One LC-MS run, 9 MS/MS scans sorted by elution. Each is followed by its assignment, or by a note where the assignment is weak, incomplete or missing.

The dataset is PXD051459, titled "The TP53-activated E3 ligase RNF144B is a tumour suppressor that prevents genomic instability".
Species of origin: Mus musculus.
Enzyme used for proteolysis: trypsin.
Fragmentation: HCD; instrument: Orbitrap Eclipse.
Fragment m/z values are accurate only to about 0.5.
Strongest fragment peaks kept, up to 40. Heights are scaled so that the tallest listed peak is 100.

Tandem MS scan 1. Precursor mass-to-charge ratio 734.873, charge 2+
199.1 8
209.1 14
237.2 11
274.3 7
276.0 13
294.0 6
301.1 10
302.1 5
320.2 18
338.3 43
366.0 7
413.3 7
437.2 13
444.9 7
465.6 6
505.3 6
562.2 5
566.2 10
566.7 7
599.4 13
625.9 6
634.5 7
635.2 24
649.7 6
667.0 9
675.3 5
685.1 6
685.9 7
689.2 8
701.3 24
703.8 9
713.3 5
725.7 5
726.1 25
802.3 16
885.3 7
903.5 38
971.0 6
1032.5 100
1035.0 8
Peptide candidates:
1. VTHVETTPAETGAR 0.99
Modified residues: none
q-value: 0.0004
Species: Mus musculus
Neutral mass: 1467.731 Da
Annotated peaks: 320.2 is b3-18 | 338.3 is b3 | 437.2 is b4 | 566.2 is b5 | 635.2 is y12^2 | 667.0 is b6 | 701.3 is y7 | 726.1 is precursor-18^2 | 802.3 is y8 | 885.3 is y9-18 | 903.5 is y9 | 1032.5 is y10

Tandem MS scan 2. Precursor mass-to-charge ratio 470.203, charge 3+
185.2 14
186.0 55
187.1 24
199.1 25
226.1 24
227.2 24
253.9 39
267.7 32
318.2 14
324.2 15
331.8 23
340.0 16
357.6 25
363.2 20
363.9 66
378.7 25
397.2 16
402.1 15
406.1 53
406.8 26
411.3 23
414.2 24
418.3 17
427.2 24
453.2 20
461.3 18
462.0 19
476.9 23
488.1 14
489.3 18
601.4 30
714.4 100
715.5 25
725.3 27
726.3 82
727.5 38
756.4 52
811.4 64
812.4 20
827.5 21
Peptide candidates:
1. HDGSHEGTMYFK 0.90
Modified residues: none
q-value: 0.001
Species: Mus musculus
Neutral mass: 1407.587 Da
Annotated peaks: 199.1 is b4^2 | 267.7 is b5^2 | 318.2 is b9^3 | 397.2 is b4 | 411.3 is b8^2 | 476.9 is b9^2

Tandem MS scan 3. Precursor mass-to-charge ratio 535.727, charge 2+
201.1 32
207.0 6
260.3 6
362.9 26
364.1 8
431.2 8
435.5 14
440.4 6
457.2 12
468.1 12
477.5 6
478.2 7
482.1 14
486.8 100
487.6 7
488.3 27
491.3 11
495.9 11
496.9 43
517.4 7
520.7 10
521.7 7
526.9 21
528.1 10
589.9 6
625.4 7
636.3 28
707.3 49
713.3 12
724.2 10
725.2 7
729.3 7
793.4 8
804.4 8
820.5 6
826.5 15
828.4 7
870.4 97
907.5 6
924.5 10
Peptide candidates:
1. AEYADC(cam)VDK 0.99
Modified residues: carbamidomethylation on C6
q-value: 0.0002
Species: Mus musculus
Neutral mass: 1069.439 Da
Annotated peaks: 201.1 is b2 | 491.3 is y8-18^2 | 526.9 is precursor-18^2 | 636.3 is y5 | 707.3 is y6 | 870.4 is y7

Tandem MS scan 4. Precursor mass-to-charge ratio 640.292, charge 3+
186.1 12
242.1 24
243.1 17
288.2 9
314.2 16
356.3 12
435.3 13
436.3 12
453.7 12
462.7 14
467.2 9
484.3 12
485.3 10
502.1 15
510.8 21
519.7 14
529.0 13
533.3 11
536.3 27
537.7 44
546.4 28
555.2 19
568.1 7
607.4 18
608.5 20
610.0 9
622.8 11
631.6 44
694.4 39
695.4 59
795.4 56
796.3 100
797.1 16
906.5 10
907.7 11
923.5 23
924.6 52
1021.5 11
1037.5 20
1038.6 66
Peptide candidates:
1. EEYEVAEMGAPHGSASVR 0.60
Neutral mass: 1917.854 Da
Annotated peaks: 510.8 is b9-18^2 | 519.7 is b9^2 | 546.4 is b10-18^2 | 555.2 is b10^2 | 695.4 is y7-18 | 1038.6 is b9

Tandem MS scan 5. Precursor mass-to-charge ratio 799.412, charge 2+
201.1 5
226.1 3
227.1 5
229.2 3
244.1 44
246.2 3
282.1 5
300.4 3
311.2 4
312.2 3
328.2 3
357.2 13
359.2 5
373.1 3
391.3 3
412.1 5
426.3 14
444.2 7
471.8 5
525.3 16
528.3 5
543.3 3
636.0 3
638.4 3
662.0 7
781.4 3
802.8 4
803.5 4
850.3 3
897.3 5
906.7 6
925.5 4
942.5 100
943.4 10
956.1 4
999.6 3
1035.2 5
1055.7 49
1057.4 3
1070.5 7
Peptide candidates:
1. DQISVLPNEQDLAR 0.99
Modified residues: none
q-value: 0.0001
Species: Mus musculus
Neutral mass: 1596.809 Da
Annotated peaks: 226.1 is b2-18 | 227.1 is b2-17 | 229.2 is y2-17 | 244.1 is b2 | 246.2 is y2 | 357.2 is b3 | 359.2 is y3 | 426.3 is b4-18 | 444.2 is b4 | 471.8 is y8^2 | 525.3 is b5-18 | 528.3 is y9^2 | 543.3 is b5 | 638.4 is b6-18 | 925.5 is y8-17 | 942.5 is y8 | 943.4 is y8 isotope | 1055.7 is y9

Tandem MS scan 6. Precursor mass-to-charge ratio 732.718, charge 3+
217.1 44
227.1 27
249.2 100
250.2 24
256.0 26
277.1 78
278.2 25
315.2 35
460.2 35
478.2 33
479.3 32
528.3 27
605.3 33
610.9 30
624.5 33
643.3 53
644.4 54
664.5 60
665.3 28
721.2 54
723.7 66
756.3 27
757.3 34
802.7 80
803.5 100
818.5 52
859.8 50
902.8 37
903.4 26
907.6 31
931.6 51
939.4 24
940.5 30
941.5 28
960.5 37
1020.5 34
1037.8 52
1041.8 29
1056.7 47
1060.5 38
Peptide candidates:
1. LSLSENYTLSIANAKISDEK 0.90
Modified residues: none
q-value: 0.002
Species: Mus musculus
Neutral mass: 2195.132 Da
Annotated peaks: 478.2 is y4 | 644.4 is b6 | 803.5 is b15^2 | 859.8 is b16^2 | 903.4 is b17^2 | 1041.8 is y19^2

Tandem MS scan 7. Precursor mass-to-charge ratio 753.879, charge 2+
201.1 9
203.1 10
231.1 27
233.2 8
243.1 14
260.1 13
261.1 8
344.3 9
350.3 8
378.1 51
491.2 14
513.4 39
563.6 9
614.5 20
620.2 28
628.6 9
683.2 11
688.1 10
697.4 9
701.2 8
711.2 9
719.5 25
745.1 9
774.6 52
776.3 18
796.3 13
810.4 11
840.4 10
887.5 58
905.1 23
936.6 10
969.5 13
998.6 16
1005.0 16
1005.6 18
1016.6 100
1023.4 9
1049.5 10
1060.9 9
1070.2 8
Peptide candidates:
1. DDFIELC(cam)TPGVIK 0.99
Modified residues: carbamidomethylation on C7
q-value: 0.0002
Species: Mus musculus
Neutral mass: 1505.743 Da
Annotated peaks: 203.1 is a2 | 231.1 is b2 | 243.1 is y2-17 | 260.1 is y2 | 350.3 is a3 | 378.1 is b3 | 491.2 is b4 | 513.4 is y5 | 614.5 is y6 | 620.2 is b5 | 745.1 is precursor-18^2 | 774.6 is y7 | 887.5 is y8 | 998.6 is y9-18 | 1016.6 is y9

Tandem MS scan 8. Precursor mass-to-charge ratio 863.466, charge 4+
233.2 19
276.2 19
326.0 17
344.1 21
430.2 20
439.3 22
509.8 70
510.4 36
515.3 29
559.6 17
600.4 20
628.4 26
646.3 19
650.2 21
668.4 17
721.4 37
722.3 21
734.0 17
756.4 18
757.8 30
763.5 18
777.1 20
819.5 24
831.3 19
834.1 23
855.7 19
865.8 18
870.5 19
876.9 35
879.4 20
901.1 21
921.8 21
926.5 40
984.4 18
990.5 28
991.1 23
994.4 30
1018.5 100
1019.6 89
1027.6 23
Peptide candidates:
1. AMQALLQIQQGLQTLQTEAPGLVPSLGSFGTPR 0.90
Modified residues: none
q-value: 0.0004
Species: Mus musculus
Neutral mass: 3449.835 Da
Annotated peaks: 430.2 is y4 | 509.8 is y10^2 | 515.3 is b5 | 600.4 is a6 | 628.4 is b6 | 646.3 is y6-18 | 721.4 is y7 | 722.3 is y7 isotope | 756.4 is b7 | 1018.5 is y10

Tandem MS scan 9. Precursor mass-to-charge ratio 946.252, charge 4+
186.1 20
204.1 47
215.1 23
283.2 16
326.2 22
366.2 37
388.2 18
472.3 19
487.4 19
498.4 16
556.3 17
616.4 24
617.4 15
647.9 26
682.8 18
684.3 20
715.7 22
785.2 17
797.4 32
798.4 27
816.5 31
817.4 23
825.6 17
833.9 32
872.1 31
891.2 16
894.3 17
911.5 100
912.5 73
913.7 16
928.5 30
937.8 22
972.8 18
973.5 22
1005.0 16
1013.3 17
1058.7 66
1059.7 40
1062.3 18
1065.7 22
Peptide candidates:
1. RLVEGEINPGQTC(cam)LVIEDVVTSGASVLETVEVLQK 0.90
Modified residues: carbamidomethylation on C13
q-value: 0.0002
Species: Mus musculus
Neutral mass: 3780.979 Da
Annotated peaks: 388.2 is y3 | 487.4 is y4 | 498.4 is b4 | 616.4 is y5 | 647.9 is b12^2 | 684.3 is b6 | 715.7 is y6 | 797.4 is b7 | 816.5 is y7 | 833.9 is b15^2 | 911.5 is b8 | 912.5 is b8 isotope | 928.5 is y8-17 or y18-18^2 | 937.8 is y18^2 | 1058.7 is y9 or y20^2 | 1062.3 is b19^2 | 1065.7 is b10